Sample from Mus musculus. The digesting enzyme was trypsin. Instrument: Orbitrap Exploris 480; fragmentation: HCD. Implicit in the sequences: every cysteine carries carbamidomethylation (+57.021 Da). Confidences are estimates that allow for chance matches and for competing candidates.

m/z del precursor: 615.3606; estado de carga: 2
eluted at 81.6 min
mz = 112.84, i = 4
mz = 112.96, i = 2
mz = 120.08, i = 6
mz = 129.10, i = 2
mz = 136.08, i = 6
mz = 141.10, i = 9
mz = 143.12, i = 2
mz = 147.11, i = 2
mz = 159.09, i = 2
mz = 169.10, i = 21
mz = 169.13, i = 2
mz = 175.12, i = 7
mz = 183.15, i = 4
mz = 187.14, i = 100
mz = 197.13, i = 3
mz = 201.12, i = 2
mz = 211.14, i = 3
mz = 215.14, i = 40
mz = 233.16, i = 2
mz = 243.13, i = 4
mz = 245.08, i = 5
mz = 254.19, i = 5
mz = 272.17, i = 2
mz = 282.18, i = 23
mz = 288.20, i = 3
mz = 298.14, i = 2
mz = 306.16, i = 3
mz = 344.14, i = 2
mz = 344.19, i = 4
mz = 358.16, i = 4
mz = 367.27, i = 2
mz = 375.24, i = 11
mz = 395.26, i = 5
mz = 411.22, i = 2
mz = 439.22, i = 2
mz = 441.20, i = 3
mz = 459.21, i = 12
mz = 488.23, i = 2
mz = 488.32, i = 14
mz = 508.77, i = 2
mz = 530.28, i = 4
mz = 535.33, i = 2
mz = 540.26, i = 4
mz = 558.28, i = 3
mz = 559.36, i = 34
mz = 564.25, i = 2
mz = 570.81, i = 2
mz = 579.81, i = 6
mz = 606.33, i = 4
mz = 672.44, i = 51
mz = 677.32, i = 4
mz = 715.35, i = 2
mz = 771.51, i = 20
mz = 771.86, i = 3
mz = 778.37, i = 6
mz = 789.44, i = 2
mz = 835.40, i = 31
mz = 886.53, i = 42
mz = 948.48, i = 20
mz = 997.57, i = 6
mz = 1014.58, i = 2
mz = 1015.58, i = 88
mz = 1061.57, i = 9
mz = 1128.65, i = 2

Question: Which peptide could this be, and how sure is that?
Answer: TLEDVLALSLR
Confidence: 99%

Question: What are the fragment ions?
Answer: 187.14 = a2 | 1015.58 = y9 | 672.44 = y6 | 886.53 = y8 | 215.14 = b2 | 559.36 = y5 | 771.51 = y7 | 488.32 = y4 | 459.21 = b4 | 375.24 = y3 | 175.12 = y1 | 997.57 = y9-18 | 245.08 = int. ED | 530.28 = a5 | 243.13 = int. LE | 540.26 = b5-18 | 358.16 = int. LED | 441.20 = b4-18 | 558.28 = b5 | 288.20 = y2 | 197.13 = b2-18 | 201.12 = int. LS | 1128.65 = y10